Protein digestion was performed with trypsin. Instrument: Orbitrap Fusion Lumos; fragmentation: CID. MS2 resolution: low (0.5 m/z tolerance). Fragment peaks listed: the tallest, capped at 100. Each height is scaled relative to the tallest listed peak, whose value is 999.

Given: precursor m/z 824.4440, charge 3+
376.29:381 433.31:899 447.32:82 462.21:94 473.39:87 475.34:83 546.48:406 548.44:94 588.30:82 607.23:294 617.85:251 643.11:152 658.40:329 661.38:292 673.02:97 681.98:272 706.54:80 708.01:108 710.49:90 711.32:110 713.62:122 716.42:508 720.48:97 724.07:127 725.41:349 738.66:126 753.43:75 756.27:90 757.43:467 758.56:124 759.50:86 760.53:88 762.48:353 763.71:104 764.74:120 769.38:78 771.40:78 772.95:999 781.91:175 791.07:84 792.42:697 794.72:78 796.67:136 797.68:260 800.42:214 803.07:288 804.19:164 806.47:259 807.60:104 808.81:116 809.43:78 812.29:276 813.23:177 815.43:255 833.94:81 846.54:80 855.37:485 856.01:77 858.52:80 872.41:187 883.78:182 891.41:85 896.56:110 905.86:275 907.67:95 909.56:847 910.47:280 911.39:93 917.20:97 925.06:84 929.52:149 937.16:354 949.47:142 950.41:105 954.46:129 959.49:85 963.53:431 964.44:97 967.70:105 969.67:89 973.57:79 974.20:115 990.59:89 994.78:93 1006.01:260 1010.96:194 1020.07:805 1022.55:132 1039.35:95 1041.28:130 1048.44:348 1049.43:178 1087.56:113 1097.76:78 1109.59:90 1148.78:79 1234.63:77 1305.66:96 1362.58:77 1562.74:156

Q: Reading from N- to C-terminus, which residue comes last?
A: Lysine, symbol K.

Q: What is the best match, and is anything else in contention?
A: (tmt)-SELVVDSQM(ox)QSIFTDIGK(tmt)
Confidence: confident, 99%

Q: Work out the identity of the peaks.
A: 772.95 is b12-H2O 2+, 433.31 is y2, 909.56 is y6, 1020.07 is b16 2+, 716.42 is b11-H2O 2+, 855.37 is b13 2+, 757.43 is b5, 963.53 is b15 2+, 546.48 is y3, 376.29 is y1, 762.48 is y5, 725.41 is b11 2+, 1048.44 is b17 2+, 658.40 is b4, 661.38 is y4, 910.47 is y6 isotope, 681.98 is b10 2+, 617.85 is b9 2+, 800.42 is y12 2+, 872.41 is b6, 781.91 is b12 2+, 1562.74 is b12, 1022.55 is y7, 954.46 is b15-H2O 2+, 758.56 is b5 isotope, 1087.56 is b8, 673.02 is b10-H2O 2+, 907.67 is y14 2+, 1109.59 is y8, 959.49 is b7, 846.54 is b13-H2O 2+, 1362.58 is b10, 1234.63 is b9

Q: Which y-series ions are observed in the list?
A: y1, y2, y3, y4, y5, y6, y7, y8, y12 and y14.